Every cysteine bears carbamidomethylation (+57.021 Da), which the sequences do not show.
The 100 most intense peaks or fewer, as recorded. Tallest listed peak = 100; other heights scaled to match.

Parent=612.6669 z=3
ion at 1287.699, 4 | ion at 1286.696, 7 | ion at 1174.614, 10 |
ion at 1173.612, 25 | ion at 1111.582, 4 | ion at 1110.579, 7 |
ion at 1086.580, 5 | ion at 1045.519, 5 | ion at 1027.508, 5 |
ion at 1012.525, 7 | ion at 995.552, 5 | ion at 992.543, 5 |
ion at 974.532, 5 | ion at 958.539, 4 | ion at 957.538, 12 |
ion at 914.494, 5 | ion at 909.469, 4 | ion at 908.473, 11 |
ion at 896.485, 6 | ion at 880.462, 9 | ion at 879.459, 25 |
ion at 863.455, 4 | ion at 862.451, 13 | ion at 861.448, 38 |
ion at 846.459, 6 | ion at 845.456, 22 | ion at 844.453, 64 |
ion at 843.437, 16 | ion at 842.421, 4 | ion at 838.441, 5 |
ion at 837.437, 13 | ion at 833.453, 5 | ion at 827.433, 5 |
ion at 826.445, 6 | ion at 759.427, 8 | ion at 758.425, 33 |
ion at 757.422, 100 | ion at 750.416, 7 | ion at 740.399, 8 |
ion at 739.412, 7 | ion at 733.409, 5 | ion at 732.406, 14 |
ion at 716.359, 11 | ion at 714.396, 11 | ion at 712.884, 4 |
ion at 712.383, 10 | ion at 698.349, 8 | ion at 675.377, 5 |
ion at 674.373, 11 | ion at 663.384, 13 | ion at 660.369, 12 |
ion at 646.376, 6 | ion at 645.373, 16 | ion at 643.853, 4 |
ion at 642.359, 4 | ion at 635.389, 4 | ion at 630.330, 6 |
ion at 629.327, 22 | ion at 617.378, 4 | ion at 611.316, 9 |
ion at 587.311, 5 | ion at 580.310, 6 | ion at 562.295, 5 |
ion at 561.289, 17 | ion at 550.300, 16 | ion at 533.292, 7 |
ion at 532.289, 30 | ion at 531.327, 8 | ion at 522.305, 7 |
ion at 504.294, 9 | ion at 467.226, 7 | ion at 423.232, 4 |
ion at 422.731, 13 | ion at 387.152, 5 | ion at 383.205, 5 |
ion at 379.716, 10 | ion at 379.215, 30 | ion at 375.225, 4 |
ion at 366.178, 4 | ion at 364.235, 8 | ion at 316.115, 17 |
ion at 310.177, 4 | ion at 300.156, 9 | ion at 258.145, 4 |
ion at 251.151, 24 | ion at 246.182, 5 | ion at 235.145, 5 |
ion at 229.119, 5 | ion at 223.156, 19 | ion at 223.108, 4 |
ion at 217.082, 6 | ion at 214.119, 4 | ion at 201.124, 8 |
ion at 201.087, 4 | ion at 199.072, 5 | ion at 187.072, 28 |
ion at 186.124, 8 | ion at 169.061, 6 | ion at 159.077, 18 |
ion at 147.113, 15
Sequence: EGLLHISEISPERVEK, probability 99%
Molecular formula: C80H134N22O27; Mass error: -0.0 ppm; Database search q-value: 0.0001; From protein: Polyribonucleotide nucleotidyltransferase (pnp, Q8RIA1); Protein positions: 658-673
Peaks accounted for:
147.113: y1
159.077: a2
169.061: b2-H2O
187.072: b2
199.072: int SE-H2O
201.124: int IS
217.082: int SE
223.156: int LH-CO
229.119: int VE
251.151: int LH
258.145: y2-H2O
300.156: b3
364.235: int LLH
375.225: y3
379.215: y6^2
379.716: y6^2 13C
383.205: int PER
422.731: y7^2
423.232: y7^2 13C
467.226: int HISE
522.305: a5
531.327: y4
532.289: b5-H2O
533.292: b5-H2O 13C
550.300: b5
587.311: y10^2
611.316: int PERVE
635.389: a6
642.359: y5-H2O
643.853: y11^2
645.373: b6-H2O
646.376: b6-H2O 13C
660.369: y5
663.384: b6
712.383: y12^2
712.884: y12^2 13C
732.406: b7-H2O
733.409: b7-H2O 13C
739.412: y6-H2O
740.399: y6-NH3
750.416: b7
757.422: y6
758.425: y6 13C
759.427: y6 13C2
826.445: y7-H2O
827.433: y7-NH3
844.453: y7
845.456: y7 13C
846.459: y7 13C2
861.448: b8-H2O
862.451: b8-H2O 13C
863.455: b8-H2O 13C2
879.459: b8
880.462: b8 13C
957.538: y8
958.539: y8 13C
974.532: b9-H2O
992.543: b9
1086.580: y9
1173.612: y10
1174.614: y10 13C
1286.696: y11
1287.699: y11 13C

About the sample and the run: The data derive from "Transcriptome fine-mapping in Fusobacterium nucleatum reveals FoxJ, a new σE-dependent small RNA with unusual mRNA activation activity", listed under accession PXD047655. Species of origin: Fusobacterium nucleatum subsp. nucleatum ATCC 23726. Recorded for this sample: strain: ATCC 23726; material: cells; genome: NZ_CP028109.1. Protein digestion was performed with trypsin. These are HCD spectra acquired on Orbitrap Fusion.